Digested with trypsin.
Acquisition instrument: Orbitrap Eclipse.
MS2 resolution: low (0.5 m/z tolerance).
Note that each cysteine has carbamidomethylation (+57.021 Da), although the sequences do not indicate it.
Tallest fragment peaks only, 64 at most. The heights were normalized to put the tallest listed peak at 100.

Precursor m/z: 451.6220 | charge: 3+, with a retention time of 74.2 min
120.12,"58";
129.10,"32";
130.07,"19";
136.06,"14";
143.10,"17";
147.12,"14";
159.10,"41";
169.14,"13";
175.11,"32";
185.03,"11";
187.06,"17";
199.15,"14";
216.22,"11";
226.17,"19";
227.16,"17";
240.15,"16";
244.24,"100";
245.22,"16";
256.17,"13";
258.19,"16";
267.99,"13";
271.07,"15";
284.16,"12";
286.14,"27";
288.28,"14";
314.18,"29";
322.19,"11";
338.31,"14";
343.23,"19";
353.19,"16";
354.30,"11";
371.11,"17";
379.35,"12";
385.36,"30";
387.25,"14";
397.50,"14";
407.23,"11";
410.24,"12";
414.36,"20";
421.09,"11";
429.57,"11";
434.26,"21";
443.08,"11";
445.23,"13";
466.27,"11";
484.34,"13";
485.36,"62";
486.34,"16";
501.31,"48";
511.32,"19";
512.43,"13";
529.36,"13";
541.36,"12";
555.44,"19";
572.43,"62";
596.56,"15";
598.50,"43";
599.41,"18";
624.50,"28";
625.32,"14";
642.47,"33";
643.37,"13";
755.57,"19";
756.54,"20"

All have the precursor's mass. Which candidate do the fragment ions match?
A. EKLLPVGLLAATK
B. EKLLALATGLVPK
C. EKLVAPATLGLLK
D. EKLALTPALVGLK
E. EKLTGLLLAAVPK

Candidate E: EKLTGLLLAAVPK.

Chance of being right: 0.98
Peaks accounted for:
129.10: y1-H2O
147.12: y1
244.24: y2
258.19: b2
343.23: y3 or a3
414.36: y4
485.36: y5
486.34: y5 M+1
511.32: b5-H2O
529.36: b5
555.44: b11^2+
598.50: y6
599.41: y6 M+1
642.47: b6
643.37: b6 M+1
755.57: b7